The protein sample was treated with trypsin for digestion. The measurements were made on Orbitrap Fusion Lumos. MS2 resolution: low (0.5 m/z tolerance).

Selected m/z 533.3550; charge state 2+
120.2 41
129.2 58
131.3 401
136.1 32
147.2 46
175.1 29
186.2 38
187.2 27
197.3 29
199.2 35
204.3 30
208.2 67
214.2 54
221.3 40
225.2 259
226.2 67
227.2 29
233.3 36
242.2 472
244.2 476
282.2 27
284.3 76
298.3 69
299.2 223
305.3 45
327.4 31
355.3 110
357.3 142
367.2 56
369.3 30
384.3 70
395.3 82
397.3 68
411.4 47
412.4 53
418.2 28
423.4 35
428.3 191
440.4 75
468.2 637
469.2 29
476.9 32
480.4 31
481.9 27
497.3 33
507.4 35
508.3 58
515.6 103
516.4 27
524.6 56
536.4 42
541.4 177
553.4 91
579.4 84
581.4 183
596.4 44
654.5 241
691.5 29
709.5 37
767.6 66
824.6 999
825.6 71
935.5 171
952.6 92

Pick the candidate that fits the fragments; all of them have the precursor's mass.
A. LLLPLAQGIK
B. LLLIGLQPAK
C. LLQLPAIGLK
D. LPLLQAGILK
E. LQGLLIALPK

E, sequence LQGLLIALPK. Matched b and y fragment ions: 5 for A, 4 for B, 7 for C, 4 for D and 16 for E.

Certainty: 0.99
Annotated peaks: y1-H2O 129.2, y1 147.2, a2 214.2, b2-NH3 225.2, b2 242.2, y2 244.2, b3-NH3 282.2, b3 299.2, y3 357.3, b4-NH3 395.3, y4-NH3 411.4, b4 412.4, y4 428.3, y9^2 476.9, a5 497.3, b5-H2O 507.4, b5-NH3 508.3, y5 541.4, y6 654.5, b7-H2O 691.5, b7 709.5, y7 767.6, y8 824.6, y8 iso1 825.6, y9-NH3 935.5, y9 952.6